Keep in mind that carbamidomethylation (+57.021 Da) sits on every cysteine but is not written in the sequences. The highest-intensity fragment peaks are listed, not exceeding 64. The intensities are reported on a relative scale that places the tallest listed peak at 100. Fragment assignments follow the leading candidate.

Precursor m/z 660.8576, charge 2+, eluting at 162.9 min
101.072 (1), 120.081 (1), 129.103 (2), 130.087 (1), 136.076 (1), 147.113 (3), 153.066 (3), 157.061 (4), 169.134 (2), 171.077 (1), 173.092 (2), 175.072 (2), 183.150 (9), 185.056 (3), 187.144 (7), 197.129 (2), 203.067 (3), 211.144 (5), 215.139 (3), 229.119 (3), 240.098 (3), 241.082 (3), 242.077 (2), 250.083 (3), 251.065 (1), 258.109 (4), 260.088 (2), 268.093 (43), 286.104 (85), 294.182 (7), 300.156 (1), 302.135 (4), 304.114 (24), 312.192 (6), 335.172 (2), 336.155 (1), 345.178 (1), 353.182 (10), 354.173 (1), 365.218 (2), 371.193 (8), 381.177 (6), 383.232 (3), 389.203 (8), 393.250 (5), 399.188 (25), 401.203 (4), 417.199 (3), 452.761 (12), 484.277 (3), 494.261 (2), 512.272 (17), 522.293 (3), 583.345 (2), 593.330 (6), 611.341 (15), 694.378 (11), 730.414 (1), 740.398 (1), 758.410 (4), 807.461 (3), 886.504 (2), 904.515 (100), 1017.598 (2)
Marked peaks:
- 147.113: y1
- 294.182: y2
- 393.250: y3
- 522.293: y4
- 593.330: y5
- 694.378: y6
- 807.461: y7
- 904.515: y8
- 452.761: y8 2+
- 1017.598: y9
- 203.067: b2
- 304.114: b3
- 417.199: b4
- 129.103: y1-H2O
- 130.087: y1-NH3
- 886.504: y8-H2O
- 185.056: b2-H2O
- 286.104: b3-H2O
- 399.188: b4-H2O
- 175.072: a2
- 389.203: a4
- 173.092: TA internal
- 183.150: IP-CO internal
- 187.144: TI-CO internal
- 197.129: TI-H2O internal
- 211.144: IP internal
- 215.139: TI internal
- 229.119: EV internal
- 300.156: AEV internal
- 302.135: TAE internal
- 312.192: TIP internal
- 383.232: PITA internal
- 401.203: TAEV internal
- 512.272: PITAE internal
- 611.341: PITAEV internal
- 120.081: imm(F)
Interpretation: N[+0.9840]STIPITAEVFK, confident, 99%
Mods: deamidation on N1 | Monoisotopic mass: 1319.6973 Da | Precursor error: +2.5 ppm | Intensity explained: 77% | Backbone bonds with an ion: 10 of 11 | From protein: Malate dehydrogenase, mitochondrial (MDH2, P40926)

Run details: Origin (species): Homo sapiens. Sample conditions: method: Q Exactive, LC-MS/MS. The technique used to fragment the peptides was HCD.